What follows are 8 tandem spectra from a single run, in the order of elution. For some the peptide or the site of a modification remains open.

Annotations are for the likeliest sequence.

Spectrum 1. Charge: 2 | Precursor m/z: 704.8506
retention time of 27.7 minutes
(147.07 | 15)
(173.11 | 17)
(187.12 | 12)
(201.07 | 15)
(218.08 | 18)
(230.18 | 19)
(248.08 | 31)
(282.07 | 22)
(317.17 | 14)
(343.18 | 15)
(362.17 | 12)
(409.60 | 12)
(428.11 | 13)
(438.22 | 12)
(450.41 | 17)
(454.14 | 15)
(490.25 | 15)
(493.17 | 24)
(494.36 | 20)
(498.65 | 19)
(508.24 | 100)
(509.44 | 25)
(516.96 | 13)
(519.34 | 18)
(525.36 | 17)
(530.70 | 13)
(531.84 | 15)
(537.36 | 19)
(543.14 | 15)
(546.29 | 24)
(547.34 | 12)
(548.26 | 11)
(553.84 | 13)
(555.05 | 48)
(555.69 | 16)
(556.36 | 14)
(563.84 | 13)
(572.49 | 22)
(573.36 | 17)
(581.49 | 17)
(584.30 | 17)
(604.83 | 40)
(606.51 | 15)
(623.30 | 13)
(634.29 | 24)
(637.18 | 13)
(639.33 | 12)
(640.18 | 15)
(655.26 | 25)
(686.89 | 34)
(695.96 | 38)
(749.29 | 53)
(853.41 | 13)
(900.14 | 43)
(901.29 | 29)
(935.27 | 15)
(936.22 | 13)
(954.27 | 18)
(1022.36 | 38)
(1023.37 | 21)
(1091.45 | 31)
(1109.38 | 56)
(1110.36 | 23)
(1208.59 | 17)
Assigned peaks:
- y1, 147.07
- y4, 519.34
- y5, 634.29
- y6, 749.29
- y8, 935.27
- y9, 1022.36
- y10, 1109.38
- y10^2, 555.05
- y11, 1208.59
- y11^2, 604.83
- y12^2, 655.26
- b2, 201.07
- b3-18, 282.07
- b6-18, 543.14
- a2, 173.11
- precursor-18^2, 695.96
- y9+i, 1023.37
- y10+i, 1110.36
Hits:
1. VTVSSSVN[+0.9840]DSREK | 99%
Observed mass: 1407.687 Da; Stretches of unproven order: S6-V7, S10-E12

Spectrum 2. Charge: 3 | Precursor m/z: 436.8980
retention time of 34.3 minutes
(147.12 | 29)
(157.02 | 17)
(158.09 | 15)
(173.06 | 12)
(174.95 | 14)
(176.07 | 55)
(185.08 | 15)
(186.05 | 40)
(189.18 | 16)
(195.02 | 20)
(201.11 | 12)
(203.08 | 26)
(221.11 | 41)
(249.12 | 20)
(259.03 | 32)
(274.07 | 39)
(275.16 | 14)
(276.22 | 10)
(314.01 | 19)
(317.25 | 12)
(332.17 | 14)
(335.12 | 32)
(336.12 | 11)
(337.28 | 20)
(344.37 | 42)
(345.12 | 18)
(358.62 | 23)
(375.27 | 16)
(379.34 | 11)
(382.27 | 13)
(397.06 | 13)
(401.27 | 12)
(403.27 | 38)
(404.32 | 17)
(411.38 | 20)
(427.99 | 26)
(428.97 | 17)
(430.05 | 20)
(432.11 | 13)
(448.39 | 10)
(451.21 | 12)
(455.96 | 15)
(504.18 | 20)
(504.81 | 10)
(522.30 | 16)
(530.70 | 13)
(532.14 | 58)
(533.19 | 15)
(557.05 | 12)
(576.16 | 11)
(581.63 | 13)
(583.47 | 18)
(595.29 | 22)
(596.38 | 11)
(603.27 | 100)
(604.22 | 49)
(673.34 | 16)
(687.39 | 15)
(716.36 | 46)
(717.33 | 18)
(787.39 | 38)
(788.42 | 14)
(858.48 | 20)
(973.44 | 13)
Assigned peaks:
- y1, 147.12
- y2, 275.16
- y3, 332.17
- y4, 403.27
- y5, 532.14
- y6, 603.27
- y7, 716.36
- y7^2, 358.62
- y8, 787.39
- y9, 858.48
- y9^2, 430.05
- y10, 973.44
- y11^2, 530.70
- b2, 249.12
- b4, 451.21
- b5-18, 504.18
- a2, 221.11
- b12^2 or y12^2, 581.63
- y5+i, 533.19
- y6+i, 604.22
- y7+i, 717.33
- y8+i, 788.42
Hits:
1. FTSN[+0.9840]AAIAEAGKK | 98%
Observed mass: 1307.672 Da; Stretches of unproven order: F1-T2

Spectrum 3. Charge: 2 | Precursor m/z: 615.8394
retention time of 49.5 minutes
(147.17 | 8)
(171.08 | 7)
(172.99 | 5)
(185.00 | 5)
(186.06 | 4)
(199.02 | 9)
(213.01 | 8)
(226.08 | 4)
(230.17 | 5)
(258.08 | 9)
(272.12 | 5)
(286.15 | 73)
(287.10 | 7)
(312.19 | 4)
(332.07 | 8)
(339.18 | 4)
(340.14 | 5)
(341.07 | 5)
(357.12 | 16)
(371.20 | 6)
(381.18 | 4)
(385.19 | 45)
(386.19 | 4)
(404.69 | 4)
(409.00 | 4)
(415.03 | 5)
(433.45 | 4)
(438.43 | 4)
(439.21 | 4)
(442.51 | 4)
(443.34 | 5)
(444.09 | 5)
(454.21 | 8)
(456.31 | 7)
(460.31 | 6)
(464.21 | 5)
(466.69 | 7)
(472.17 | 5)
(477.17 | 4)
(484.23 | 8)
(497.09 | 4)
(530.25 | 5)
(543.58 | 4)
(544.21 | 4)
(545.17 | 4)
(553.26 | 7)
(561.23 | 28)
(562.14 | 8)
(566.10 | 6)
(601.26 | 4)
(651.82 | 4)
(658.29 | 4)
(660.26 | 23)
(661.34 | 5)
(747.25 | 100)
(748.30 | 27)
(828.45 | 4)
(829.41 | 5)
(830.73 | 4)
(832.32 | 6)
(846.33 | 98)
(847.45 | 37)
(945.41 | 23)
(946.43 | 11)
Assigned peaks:
- y1, 147.17
- y3, 332.07
- y4, 460.31
- y5, 561.23
- y6, 660.26
- y7, 747.25
- y8, 846.33
- y9, 945.41
- b2, 172.99
- b3, 286.15
- b4, 385.19
- b5, 484.23
- y5-17, 544.21
- y8-18, 828.45
- y8-17, 829.41
- b6-18, 553.26
- a3, 258.08
- a4, 357.12
- a5, 456.31
- b4+i, 386.19
- y5+i, 562.14
- y6+i, 661.34
- y7+i, 748.30
- y8+i, 847.45
- y9+i, 946.43
Hits:
1. GDIVVSVTQNAK | 99%
Observed mass: 1229.664 Da; Specificity: one end was not made by the enzyme; Stretches of unproven order: G1-D2, N10-A11

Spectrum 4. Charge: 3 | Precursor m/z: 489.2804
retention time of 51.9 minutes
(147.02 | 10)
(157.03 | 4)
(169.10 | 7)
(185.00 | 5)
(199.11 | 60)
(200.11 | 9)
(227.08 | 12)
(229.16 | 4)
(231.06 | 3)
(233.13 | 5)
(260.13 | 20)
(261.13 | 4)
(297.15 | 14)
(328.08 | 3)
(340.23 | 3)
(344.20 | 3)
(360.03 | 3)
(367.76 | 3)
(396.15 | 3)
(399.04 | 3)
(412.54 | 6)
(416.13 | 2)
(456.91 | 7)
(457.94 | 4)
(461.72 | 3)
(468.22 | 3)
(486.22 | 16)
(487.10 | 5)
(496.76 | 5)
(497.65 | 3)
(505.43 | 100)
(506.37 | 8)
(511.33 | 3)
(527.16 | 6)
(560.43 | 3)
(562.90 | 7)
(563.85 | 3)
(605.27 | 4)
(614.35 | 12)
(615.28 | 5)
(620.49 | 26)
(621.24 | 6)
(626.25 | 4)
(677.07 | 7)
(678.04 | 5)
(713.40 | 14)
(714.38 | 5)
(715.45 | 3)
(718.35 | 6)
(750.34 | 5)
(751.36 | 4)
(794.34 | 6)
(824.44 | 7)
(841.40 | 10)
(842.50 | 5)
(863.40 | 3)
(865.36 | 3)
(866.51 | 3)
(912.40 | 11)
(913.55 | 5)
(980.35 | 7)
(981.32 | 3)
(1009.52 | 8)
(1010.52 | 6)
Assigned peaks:
- y1, 147.02
- y2, 260.13
- y4, 486.22
- y5, 614.35
- y6, 713.40
- y7, 841.40
- y8, 912.40
- y9, 1009.52
- y9^2, 505.43
- y10^2, 562.90
- y11^2, 620.49
- b2, 227.08
- y4-18, 468.22
- a2, 199.11
- y4+i, 487.10
- y5+i, 615.28
- y6+i, 714.38
- y7+i, 842.50
- y8+i, 913.55
- y9+i, 1010.52
Hits:
1. LIDN[+0.9840]PAQVKPELK | 85%
2. LIDNPAQ[+0.9840]VKPELK | 10%
Observed mass: 1464.819 Da; Stretches of unproven order: P10-E11

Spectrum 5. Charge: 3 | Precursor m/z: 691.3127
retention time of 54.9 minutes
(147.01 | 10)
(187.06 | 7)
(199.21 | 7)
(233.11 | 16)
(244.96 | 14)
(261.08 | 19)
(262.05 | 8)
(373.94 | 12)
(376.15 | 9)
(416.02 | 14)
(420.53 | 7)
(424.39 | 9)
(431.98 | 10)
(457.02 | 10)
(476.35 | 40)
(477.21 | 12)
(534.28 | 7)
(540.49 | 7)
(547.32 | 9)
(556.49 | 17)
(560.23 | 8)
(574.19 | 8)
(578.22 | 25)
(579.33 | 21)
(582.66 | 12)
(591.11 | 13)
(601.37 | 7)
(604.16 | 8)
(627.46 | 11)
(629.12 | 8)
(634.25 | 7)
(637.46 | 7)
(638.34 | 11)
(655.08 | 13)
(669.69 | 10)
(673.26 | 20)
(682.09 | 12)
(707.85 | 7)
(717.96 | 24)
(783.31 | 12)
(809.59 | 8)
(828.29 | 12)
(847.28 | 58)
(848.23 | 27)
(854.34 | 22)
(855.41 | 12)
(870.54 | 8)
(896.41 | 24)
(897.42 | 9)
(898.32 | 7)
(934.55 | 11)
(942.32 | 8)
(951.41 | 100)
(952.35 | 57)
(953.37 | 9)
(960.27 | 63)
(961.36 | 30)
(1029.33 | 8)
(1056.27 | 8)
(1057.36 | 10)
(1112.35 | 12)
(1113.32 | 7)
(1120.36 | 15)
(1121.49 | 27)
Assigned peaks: no ion series assigned
Hits: no reliable match
Observed mass: 2070.916 Da

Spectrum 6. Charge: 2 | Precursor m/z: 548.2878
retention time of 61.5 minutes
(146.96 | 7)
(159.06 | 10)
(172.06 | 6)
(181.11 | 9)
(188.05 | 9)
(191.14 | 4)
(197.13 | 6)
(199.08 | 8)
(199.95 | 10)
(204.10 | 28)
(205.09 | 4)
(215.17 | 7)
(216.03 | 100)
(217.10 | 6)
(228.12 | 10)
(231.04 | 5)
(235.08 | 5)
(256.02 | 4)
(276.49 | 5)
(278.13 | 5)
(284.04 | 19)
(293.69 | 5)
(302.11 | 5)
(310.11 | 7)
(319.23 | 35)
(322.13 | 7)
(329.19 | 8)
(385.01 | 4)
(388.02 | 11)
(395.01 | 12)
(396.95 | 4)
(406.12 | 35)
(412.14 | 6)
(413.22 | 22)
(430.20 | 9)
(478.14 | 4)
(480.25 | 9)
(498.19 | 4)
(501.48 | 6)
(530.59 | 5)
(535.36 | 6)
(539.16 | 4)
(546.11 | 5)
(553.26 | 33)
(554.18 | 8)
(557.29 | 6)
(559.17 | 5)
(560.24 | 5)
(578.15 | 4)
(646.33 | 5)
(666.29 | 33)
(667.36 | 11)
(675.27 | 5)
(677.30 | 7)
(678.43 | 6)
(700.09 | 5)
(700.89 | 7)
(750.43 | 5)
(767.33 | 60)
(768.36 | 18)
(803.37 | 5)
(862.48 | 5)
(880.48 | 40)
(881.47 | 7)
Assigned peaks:
- y2, 204.10
- y3, 319.23
- y4, 406.12
- y5, 553.26
- y6, 666.29
- y7, 767.33
- y8, 880.48
- b2, 216.03
- b3, 329.19
- b4, 430.20
- y3-17, 302.11
- y7-17, 750.43
- y8-18, 862.48
- b2-17, 199.08
- b4-18, 412.14
- b4-17, 413.22
- a2, 188.05
- y5+i, 554.18
- y6+i, 667.36
- y7+i, 768.36
- y8+i, 881.47
Hits:
1. TNITLFSN[+0.9840]GK | 95%
Observed mass: 1094.561 Da; Stretches of unproven order: T1-N2, G9-K10

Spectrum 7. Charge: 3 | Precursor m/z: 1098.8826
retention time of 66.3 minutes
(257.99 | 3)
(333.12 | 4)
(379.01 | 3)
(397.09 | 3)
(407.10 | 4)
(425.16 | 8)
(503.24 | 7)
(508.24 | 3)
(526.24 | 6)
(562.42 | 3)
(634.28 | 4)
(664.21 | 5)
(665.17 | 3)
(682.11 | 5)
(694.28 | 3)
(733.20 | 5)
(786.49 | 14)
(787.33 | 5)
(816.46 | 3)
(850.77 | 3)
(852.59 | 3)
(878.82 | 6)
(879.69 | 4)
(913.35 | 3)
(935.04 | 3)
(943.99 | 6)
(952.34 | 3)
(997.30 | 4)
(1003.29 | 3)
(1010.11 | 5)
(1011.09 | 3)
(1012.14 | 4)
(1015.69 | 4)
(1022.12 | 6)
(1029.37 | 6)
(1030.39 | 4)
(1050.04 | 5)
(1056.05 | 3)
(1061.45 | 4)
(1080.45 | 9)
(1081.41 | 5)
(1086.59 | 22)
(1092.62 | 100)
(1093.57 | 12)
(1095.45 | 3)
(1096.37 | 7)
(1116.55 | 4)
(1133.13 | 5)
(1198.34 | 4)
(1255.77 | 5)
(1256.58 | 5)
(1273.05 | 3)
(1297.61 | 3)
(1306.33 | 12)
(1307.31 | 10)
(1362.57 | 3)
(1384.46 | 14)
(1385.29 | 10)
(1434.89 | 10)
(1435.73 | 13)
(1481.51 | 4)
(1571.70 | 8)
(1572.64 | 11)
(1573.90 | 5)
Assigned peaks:
- y3, 333.12
- y5, 503.24
- y6, 634.28
- y7, 733.20
- y10, 1061.45
- y14, 1571.70
- y14^2, 786.49
- y16^2, 878.82
- y22^2, 1255.77
- y23^2, 1306.33
- y25^2, 1384.46
- y26^2, 1434.89
- b4, 425.16
- b5, 526.24
- b7, 682.11
- b10, 1029.37
- y2-18, 257.99
- b4-18, 407.10
- b5-18, 508.24
- b7-18, 664.21
- y19-17^2 or y19-18^2, 1080.45
- b10+i, 1030.39
Hits:
1. ETGHTGVTFVSYQEGKPIYHTNIVMGIGEK picked at isotope +2 | 95%
Observed mass: 3293.626 Da (M+2 peak); Stretches of unproven order: E1-H4, G6-V7, F9-V10, S11-E14, G15-K16, P17-H20, T21-I23, G26-I27, G28-K30

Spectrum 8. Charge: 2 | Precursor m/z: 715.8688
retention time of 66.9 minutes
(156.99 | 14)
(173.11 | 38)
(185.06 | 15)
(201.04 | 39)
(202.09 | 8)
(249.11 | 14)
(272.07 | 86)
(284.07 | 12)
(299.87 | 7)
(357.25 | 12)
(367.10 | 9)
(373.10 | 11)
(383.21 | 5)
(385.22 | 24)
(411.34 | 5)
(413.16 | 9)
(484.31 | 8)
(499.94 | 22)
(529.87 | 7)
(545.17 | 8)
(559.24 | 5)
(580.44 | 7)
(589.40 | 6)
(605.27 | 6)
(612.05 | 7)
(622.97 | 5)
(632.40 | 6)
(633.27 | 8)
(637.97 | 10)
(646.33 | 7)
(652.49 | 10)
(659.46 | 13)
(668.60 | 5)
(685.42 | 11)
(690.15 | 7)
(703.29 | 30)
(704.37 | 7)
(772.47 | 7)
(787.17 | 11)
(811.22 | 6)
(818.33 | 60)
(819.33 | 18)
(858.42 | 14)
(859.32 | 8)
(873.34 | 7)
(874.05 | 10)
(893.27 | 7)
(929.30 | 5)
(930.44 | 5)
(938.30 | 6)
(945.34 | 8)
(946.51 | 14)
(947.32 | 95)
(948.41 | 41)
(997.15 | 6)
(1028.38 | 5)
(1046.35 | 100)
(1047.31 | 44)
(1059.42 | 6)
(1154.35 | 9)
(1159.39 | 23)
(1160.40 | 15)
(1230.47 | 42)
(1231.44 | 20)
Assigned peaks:
- y3, 373.10
- y4, 559.24
- y5, 646.33
- y6, 703.29
- y7, 818.33
- y8, 947.32
- y9, 1046.35
- y10^2, 580.44
- y11, 1230.47
- b2, 201.04
- b4, 385.22
- b5, 484.31
- y1-18, 156.99
- y8-18, 929.30
- y8-17, 930.44
- y9-18, 1028.38
- b4-18, 367.10
- a2, 173.11
- a4, 357.25
- y2 or b3, 272.07
- y10 or b11, 1159.39
- y6+i, 704.37
- y7+i, 819.33
- y8+i, 948.41
- y9+i, 1047.31
- y11+i, 1231.44
Hits:
1. TVAIVEN[+0.9840]GSWTPR | 98%
Observed mass: 1429.723 Da; Stretches of unproven order: T1-V2, T11-R13

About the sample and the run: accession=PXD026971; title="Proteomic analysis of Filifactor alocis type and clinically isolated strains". Sample from Filifactor alocis. The study compares the whole proteomes of a Filifactor alocis reference strain and nine clinical oral isolates by label-free quantification, in triplicate cultures per strain. Strains carrying the RTX toxin gene ftxA are compared with strains lacking it. Sample details: material: cells; medium: fastidious anaerobe agar; time: 3 days; extract: tryptic digest (PreOmics iST). Protease: trypsin. The spectra come from Orbitrap Fusion, and fragmentation was by HCD. Low-resolution MS/MS; allow 0.5 m/z on fragment masses.